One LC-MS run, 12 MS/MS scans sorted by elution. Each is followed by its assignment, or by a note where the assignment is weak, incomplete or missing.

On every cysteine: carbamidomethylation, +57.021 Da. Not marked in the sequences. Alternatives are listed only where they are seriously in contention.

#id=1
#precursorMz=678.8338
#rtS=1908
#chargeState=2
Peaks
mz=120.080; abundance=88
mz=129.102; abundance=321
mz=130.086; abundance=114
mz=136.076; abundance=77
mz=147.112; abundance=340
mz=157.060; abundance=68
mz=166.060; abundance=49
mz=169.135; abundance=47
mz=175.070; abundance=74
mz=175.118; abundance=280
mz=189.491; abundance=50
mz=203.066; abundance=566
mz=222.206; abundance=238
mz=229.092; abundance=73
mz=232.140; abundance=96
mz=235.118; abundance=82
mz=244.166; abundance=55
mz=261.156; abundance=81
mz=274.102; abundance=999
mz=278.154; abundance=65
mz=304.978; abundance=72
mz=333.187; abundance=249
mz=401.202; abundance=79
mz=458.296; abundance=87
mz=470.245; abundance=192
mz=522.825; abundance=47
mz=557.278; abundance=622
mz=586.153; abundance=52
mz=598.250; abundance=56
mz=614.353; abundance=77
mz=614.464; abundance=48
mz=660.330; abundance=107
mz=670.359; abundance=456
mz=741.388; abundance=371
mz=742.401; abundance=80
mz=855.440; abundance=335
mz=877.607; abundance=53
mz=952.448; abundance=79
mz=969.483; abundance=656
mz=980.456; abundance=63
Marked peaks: a2 at 175.070 | y1 at 175.118 | b2 at 203.066 | int NN at 229.092 | y2 at 232.140 | b3 at 274.102 | y3 at 333.187 | y4 at 470.245 | y5 at 557.278 | b6-NH3 at 598.250 | y6 at 670.359 | y8 at 855.440 | y9-NH3 at 952.448 | y9 at 969.483
Top candidate: SDALNNAISHTGR picked at isotope +1, firm, 99%
Elemental formula: C54H90N20O21
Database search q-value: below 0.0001

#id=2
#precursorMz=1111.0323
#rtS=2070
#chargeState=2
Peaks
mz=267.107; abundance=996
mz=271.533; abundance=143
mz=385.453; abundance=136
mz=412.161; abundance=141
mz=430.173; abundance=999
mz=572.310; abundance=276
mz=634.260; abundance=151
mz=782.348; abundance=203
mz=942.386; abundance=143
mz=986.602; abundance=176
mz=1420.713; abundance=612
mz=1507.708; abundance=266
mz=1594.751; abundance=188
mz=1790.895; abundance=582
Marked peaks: b2 at 267.107 | b3-H2O at 412.161 | b3 at 430.173 | y6 at 572.310 | b7-H2O at 782.348 | y15 at 1420.713 | y17 at 1594.751 | y19 at 1790.895
Top candidate: EHYPVSSPSSPSPPAQPGGVSR picked at isotope +1, tentative, 60%

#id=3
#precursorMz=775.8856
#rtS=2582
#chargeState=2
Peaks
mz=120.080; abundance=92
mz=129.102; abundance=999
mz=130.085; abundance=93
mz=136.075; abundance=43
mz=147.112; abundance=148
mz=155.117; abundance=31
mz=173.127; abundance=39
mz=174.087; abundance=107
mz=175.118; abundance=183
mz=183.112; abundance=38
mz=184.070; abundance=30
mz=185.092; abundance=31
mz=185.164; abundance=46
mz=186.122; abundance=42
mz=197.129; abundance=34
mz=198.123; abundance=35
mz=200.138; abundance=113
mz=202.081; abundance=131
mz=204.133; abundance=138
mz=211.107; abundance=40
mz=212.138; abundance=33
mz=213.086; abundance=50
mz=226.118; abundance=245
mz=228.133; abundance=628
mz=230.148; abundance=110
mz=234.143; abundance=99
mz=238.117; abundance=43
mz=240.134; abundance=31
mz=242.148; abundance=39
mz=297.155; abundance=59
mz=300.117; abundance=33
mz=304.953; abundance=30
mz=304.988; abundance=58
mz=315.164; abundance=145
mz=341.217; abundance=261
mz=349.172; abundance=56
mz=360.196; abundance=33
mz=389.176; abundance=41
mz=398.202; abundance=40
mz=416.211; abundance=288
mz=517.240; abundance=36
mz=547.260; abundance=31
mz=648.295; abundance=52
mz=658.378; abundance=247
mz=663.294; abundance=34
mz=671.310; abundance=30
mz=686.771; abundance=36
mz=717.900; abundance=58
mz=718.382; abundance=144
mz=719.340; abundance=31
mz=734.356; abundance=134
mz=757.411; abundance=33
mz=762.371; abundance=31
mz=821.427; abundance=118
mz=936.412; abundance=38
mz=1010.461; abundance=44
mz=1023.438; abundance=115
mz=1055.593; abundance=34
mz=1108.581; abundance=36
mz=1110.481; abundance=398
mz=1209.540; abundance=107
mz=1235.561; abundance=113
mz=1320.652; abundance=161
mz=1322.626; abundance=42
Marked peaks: y1 at 175.118 | a2 at 200.138 | b2-NH3 at 211.107 | b2 at 228.133 | int VAA at 242.148 | b3 at 341.217 | y7 at 734.356 | y9 at 936.412 | y10 at 1023.438 | y11 at 1110.481 | y12 at 1209.540 | y13 at 1322.626
Top candidate: LNLVSSSDGTCVAAR picked at isotope +1, firm, 99%
Elemental formula: C62H108N20O24S
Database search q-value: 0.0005

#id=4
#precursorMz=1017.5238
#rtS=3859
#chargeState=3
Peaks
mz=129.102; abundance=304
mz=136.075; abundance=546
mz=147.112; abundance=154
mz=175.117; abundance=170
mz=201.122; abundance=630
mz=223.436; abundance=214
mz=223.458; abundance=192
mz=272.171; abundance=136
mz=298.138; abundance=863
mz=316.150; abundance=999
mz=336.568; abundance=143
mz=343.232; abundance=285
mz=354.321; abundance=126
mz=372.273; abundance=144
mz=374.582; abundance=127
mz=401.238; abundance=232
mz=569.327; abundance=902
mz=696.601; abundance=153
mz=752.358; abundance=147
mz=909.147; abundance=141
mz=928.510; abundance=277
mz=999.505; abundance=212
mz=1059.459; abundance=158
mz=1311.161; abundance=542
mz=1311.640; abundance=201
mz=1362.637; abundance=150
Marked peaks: y1-H2O at 129.102 | immonium Y at 136.075 | y1 at 147.112 | b2 at 201.122 | b3-H2O at 298.138 | b3 at 316.150 | y3 at 343.232 | y5 at 569.327 | y8 at 928.510 | y24²⁺ at 1311.161
Top candidate: VTDLPSAVTADQESHKVETLPYVPEPVK picked at isotope +1, good, 90%
Elemental formula: C136H217N33O46
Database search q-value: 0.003

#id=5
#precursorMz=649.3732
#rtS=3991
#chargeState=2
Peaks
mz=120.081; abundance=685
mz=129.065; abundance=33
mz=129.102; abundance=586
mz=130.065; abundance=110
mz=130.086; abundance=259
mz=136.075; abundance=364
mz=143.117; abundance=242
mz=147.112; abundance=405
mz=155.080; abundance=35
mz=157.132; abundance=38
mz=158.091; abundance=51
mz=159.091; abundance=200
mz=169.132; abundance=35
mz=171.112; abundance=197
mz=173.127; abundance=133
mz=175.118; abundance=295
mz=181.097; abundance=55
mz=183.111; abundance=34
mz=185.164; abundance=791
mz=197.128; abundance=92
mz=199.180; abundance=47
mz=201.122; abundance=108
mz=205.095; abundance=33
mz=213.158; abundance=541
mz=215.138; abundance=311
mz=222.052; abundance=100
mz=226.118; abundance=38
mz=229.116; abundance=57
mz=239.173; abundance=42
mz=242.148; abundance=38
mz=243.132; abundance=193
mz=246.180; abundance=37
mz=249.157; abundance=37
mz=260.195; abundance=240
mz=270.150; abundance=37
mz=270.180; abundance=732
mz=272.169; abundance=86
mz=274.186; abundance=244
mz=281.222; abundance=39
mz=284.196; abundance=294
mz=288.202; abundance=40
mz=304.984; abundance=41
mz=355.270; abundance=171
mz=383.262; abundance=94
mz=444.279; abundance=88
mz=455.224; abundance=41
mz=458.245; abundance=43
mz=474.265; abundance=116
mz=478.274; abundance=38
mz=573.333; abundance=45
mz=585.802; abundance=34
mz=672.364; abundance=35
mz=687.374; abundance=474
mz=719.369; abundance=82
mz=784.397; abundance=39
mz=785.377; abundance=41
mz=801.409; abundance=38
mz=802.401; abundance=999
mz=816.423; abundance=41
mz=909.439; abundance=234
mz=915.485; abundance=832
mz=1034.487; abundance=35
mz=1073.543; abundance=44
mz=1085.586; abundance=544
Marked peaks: int LG-CO at 143.117 | y1-NH3 at 158.091 | int LG at 171.112 | y1 at 175.118 | a2 at 185.164 | int LN(+0.98)-CO at 201.122 | b2 at 213.158 | int LN(+0.98) at 229.116 | b3 at 270.180 | y2 at 274.186 | int LGL at 284.196 | a4 at 355.270 | b4 at 383.262 | y8²⁺ at 458.245 | y4 at 474.265 | y5 at 573.333 | y6 at 687.374 | y7-H2O at 784.397 | y7-NH3 at 785.377 | y7 at 802.401 | y8 at 915.485 | y10 at 1085.586
Top candidate: VLGLLN(+0.98)NVAEVR, firm, 98%
Elemental formula: C57H100N16O18
Mass error: -6.4 ppm
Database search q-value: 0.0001

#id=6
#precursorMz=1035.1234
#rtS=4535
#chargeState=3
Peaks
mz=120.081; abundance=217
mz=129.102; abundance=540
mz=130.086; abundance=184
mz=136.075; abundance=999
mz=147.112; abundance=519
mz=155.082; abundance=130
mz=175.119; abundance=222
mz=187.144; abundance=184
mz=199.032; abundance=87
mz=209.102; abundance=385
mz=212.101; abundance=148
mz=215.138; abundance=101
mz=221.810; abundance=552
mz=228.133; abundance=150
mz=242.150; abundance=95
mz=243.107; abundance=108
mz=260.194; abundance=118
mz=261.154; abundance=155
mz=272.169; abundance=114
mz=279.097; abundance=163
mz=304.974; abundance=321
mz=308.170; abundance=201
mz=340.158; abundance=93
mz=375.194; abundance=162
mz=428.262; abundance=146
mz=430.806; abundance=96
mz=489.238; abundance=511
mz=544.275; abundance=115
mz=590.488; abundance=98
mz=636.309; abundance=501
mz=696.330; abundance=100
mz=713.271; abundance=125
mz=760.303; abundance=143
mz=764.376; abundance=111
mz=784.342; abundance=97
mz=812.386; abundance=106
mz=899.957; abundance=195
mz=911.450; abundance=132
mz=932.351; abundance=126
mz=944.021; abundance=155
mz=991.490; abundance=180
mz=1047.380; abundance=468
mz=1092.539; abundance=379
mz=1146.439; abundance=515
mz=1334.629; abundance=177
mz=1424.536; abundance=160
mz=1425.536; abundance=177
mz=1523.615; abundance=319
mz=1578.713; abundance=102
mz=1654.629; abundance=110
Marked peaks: immonium F at 120.081 | y1-H2O at 129.102 | y1-NH3 at 130.086 | immonium Y at 136.075 | y1 at 147.112 | b2 at 209.102 | int LN at 228.133 | int LQ at 242.150 | int NQ at 243.107 | y2 at 261.154 | int YD at 279.097 | b3 at 308.170 | y3 at 375.194 | y4 at 489.238 | y5 at 636.309 | b6 at 760.303 | b8 at 932.351 | y8 at 991.490 | b9 at 1047.380 | y9 at 1092.539 | b10 at 1146.439 | y11 at 1334.629 | b12 at 1424.536 | b12+i at 1425.536 | b13 at 1523.615 | b14 at 1654.629
Top candidate: AHVYCEGDDVYDVMLNQTNLQFNNNK picked at isotope +2, firm, 99%
Elemental formula: C132H197N37O46S2
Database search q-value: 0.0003

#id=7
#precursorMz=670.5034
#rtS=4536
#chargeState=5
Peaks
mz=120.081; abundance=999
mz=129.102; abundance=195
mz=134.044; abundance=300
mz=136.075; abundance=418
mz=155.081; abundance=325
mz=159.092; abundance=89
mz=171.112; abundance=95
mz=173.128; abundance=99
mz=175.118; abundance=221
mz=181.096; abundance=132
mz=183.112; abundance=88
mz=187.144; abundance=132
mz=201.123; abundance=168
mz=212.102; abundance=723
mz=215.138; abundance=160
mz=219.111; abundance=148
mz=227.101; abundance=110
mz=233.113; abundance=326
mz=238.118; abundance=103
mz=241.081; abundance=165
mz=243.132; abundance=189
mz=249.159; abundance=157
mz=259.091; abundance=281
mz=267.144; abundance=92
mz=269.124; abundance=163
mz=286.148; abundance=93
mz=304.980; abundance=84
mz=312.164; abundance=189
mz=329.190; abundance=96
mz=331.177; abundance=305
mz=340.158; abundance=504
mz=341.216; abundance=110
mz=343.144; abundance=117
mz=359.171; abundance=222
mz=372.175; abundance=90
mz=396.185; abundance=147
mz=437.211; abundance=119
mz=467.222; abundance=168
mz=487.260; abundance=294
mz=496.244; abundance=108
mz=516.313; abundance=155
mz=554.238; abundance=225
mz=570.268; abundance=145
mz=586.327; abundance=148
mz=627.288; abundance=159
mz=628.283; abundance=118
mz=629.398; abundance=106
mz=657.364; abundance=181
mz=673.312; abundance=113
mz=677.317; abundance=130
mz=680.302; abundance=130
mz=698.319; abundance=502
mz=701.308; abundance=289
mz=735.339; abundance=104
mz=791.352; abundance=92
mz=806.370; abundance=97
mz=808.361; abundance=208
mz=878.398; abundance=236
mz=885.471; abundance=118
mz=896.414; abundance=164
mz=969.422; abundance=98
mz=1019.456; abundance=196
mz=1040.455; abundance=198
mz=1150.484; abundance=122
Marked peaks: immonium F at 120.081 | y1 at 134.044 | immonium Y at 136.075 | int PGG at 212.102 | y2 at 233.113 | a2 at 249.159 | int PGGG at 269.124 | int PGGGA at 340.158 | int GGMP at 343.144 | int PGGF at 359.171 | int IEE at 372.175 | int PPSGG at 396.185 | int PGGGAP at 437.211 | int PPSGGA at 467.222 | b7 at 677.317 | b8-NH3 at 791.352 | b8 at 808.361 | b11 at 1019.456 | b12 at 1150.484
Top candidate: LYQSAGGMPGGMPGGFPGGGAPPSGGASSGPTIEEVD picked at isotope +2, tentative, 60%

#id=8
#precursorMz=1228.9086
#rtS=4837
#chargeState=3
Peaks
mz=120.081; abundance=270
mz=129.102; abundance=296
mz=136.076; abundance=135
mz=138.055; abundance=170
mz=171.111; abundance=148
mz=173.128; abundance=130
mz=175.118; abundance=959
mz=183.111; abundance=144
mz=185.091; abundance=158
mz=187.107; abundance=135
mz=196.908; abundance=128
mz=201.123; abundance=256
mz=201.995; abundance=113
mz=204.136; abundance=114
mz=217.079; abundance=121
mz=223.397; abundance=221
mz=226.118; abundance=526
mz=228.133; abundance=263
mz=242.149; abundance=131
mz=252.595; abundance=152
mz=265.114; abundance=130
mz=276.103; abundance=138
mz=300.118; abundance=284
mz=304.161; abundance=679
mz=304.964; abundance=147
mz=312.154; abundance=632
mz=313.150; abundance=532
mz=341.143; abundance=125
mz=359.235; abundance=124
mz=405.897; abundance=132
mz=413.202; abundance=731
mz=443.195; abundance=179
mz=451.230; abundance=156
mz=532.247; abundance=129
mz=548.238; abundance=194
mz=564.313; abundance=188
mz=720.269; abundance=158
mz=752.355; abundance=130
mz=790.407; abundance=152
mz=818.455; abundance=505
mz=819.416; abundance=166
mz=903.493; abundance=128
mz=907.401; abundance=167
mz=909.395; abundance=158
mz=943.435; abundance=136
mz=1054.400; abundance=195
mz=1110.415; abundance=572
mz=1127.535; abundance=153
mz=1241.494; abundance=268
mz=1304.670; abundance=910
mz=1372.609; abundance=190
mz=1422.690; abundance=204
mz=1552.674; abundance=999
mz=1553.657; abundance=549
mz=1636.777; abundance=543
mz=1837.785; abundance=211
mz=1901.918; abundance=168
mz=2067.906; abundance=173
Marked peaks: immonium F at 120.081 | y1 at 175.118 | y2 at 304.161 | int VPD at 312.154 | int PDVM at 443.195 | y4 at 548.238 | y6 at 720.269 | b8 at 790.407 | b9 at 903.493 | y10 at 1110.415 | y11 at 1241.494 | b13 at 1304.670 | y14 at 1552.674 | y17 at 1837.785 | y19 at 2067.906
Top candidate: KSPASTFALSSQVPDVMVVGEPTLMGGEFGDEDER picked at isotope +2, good, 90%
Elemental formula: C158H248N40O57S2
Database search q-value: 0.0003

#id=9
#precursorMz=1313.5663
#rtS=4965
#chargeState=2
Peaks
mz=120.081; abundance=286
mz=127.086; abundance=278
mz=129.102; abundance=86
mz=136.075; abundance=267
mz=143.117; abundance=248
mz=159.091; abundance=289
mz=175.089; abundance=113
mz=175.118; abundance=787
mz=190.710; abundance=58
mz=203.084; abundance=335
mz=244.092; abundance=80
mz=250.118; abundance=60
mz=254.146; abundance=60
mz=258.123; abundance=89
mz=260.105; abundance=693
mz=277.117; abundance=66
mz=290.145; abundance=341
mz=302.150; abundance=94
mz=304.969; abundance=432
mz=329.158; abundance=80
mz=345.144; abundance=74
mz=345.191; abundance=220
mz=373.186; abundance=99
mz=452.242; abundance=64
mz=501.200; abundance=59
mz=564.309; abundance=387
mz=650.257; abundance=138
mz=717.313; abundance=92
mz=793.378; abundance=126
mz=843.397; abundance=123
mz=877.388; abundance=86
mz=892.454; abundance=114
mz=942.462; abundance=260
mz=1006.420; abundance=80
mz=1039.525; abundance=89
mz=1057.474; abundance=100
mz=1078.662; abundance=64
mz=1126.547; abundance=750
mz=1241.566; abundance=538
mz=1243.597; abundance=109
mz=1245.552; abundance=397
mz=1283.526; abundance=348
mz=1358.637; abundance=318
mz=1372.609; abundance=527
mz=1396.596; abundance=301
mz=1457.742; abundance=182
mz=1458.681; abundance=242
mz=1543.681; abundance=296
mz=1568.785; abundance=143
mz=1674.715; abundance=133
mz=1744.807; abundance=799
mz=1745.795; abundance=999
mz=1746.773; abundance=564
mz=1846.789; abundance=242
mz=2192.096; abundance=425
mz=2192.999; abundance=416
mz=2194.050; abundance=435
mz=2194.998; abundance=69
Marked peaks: immonium F at 120.081 | immonium Y at 136.075 | immonium W at 159.091 | y1 at 175.118 | b2 at 258.123 | y2 at 290.145 | b3 at 329.158 | y5 at 650.257 | y7 at 877.388 | y8 at 1006.420 | y10 at 1283.526 | y11 at 1396.596 | y12 at 1543.681 | y13 at 1674.715 | y15 at 1846.789
Top candidate: WAASSFETAMFINYEQVNMDDR picked at isotope +1, firm, 99%
Elemental formula: C115H165N29O38S2
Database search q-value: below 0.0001

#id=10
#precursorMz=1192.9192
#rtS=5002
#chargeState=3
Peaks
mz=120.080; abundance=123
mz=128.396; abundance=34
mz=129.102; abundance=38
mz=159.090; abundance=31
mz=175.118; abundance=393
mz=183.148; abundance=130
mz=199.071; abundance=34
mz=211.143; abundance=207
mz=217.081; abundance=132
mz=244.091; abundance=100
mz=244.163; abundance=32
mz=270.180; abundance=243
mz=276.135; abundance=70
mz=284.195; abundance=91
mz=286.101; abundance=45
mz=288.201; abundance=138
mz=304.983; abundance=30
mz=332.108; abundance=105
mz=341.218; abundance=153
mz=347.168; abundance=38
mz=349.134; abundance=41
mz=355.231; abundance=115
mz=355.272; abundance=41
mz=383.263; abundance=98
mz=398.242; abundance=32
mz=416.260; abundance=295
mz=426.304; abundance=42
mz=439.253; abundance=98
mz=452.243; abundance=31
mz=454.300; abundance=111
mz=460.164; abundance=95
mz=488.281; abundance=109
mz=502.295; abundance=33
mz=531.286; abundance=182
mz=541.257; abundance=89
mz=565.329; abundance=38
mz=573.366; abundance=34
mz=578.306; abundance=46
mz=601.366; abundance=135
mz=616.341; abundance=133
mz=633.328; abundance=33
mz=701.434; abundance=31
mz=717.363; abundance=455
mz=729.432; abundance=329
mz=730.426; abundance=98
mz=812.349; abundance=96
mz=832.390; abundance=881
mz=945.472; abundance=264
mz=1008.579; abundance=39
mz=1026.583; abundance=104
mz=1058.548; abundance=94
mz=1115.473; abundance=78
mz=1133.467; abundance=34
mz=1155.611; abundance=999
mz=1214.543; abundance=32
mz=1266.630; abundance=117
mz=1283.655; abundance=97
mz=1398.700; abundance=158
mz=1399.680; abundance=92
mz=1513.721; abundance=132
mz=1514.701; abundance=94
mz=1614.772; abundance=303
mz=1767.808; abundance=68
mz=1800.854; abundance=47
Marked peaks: immonium F at 120.080 | a2 at 129.102 | immonium W at 159.090 | y1 at 175.118 | int PL-CO at 183.148 | int DT-H2O at 199.071 | int PL at 211.143 | int DT at 217.081 | int DQ at 244.091 | b3 at 270.180 | int FQ at 276.135 | int GII at 284.195 | y2 at 288.201 | int TDD at 332.108 | int AFQ at 347.168 | int GIIA at 355.231 | b4 at 383.263 | y3 at 416.260 | a5 at 426.304 | int PLID at 439.253 | b5 at 454.300 | int TDDQ at 460.164 | y4 at 531.286 | int PTVGAD at 541.257 | y9²⁺ at 578.306 | b6 at 601.366 | y10-H2O²⁺ at 633.328 | a7 at 701.434 | y5 at 717.363 | b7 at 729.432 | y6 at 832.390 | y7 at 945.472 | b10-H2O at 1008.579 | b10 at 1026.583 | y8 at 1058.548 | y9 at 1155.611 | y10-NH3 at 1266.630 | y10 at 1283.655 | y11 at 1398.700 | y12 at 1513.721 | y13 at 1614.772 | y15 at 1800.854
Top candidate: VGIIAFQPTVGADTSTSESVTDDQPLIDWDQIR picked at isotope +2, firm, 99%
Elemental formula: C156H244N40O56
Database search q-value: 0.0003

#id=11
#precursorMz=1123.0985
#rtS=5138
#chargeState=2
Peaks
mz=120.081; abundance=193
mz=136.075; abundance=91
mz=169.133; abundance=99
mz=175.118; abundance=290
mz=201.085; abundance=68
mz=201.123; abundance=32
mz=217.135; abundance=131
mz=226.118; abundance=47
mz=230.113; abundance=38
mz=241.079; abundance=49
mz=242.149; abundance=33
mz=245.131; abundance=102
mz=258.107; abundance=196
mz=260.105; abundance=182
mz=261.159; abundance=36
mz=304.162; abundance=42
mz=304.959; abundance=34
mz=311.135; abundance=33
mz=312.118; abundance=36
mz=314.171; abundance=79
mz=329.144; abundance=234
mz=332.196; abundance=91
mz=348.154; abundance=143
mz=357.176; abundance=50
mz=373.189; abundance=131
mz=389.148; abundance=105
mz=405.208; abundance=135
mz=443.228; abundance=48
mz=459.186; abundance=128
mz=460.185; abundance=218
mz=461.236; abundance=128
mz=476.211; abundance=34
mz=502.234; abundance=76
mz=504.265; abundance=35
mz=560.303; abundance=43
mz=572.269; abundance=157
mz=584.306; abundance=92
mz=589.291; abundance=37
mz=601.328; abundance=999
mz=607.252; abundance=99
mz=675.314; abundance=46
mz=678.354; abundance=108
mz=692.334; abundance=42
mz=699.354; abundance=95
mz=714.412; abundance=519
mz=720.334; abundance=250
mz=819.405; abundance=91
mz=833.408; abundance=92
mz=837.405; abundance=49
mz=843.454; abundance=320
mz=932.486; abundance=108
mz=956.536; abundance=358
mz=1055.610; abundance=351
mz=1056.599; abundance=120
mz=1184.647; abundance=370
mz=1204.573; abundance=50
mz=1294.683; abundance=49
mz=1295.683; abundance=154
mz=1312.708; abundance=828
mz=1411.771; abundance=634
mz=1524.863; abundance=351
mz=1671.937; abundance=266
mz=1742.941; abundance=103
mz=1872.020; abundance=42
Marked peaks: immonium F at 120.081 | y1 at 175.118 | int EA at 201.085 | int VT at 201.123 | a2 at 217.135 | int QE-CO at 230.113 | b2 at 245.131 | int QE at 258.107 | int MQ at 260.105 | int FL at 261.159 | y2 at 304.162 | int QEA-H2O at 311.135 | int QEA at 329.144 | int AFL at 332.196 | int EAF at 348.154 | int VQE at 357.176 | b3 at 373.189 | int MQE at 389.148 | y3 at 405.208 | int MQEA at 460.185 | int EAFL at 461.236 | int QEAF at 476.211 | b4 at 502.234 | y5-NH3 at 584.306 | y5 at 601.328 | y6 at 714.412 | b6 at 720.334 | y7 at 843.454 | b8 at 932.486 | y8 at 956.536 | y9 at 1055.610 | y10 at 1184.647 | y11-H2O at 1294.683 | y11-NH3 at 1295.683 | y11 at 1312.708 | y12 at 1411.771 | y13 at 1524.863 | y14 at 1671.937 | y16 at 1872.020
Top candidate: IMQEAFLVQEVIELPVTER picked at isotope +1, firm, 99%
Elemental formula: C101H166N24O31S
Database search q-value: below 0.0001

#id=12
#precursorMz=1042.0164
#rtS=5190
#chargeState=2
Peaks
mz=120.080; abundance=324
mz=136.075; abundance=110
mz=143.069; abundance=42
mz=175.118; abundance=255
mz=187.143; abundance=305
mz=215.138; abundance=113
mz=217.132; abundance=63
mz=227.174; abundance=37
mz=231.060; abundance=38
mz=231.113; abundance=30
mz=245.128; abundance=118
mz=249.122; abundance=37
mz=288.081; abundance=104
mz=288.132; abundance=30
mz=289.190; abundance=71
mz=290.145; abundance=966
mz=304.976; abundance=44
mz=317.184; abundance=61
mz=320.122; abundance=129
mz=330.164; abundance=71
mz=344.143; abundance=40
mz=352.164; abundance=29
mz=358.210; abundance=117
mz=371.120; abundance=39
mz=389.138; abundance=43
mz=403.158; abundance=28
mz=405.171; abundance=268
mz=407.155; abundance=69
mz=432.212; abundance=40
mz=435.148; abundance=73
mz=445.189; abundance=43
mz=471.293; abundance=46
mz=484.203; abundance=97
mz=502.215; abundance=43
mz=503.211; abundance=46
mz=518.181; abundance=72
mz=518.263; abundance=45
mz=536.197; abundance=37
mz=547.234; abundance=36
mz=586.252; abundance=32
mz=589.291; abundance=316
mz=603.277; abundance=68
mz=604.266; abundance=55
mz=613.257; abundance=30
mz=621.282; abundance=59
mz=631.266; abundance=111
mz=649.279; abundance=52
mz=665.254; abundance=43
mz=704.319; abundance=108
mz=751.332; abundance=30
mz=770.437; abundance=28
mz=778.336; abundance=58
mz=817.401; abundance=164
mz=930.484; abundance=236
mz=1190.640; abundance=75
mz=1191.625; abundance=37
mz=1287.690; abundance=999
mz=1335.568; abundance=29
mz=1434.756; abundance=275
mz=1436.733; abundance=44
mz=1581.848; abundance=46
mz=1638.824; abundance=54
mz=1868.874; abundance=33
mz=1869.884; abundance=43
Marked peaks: immonium F at 120.080 | y1 at 175.118 | a2 at 187.143 | b2 at 215.138 | int FP-CO at 217.132 | int II at 227.174 | int DD at 231.060 | int FP at 245.128 | int DDG at 288.081 | y2 at 290.145 | int DGF at 320.122 | b3 at 330.164 | int LDD at 344.143 | int GFF at 352.164 | int PFI at 358.210 | y3 at 405.171 | int DDGF at 435.148 | b4 at 445.189 | int PFII at 471.293 | b5-H2O at 484.203 | b5 at 502.215 | y5 at 589.291 | a6 at 621.282 | b6-H2O at 631.266 | b6 at 649.279 | y6 at 704.319 | b7-H2O at 778.336 | y7 at 817.401 | y8 at 930.484 | y10 at 1190.640 | y11 at 1287.690 | y12 at 1434.756
Top candidate: TLDDGFFPFIILDAIN(+0.98)DR, firm, 99%
Elemental formula: C97H143N21O30
Mass error: -6.1 ppm
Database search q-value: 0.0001

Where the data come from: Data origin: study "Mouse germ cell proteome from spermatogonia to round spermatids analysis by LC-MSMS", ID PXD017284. The sample was obtained from Mus musculus. Recorded for this sample: material: male germ cells; fraction: fraction 2. Digest: trypsin. Instrument = Q Exactive HF; fragmentation = HCD.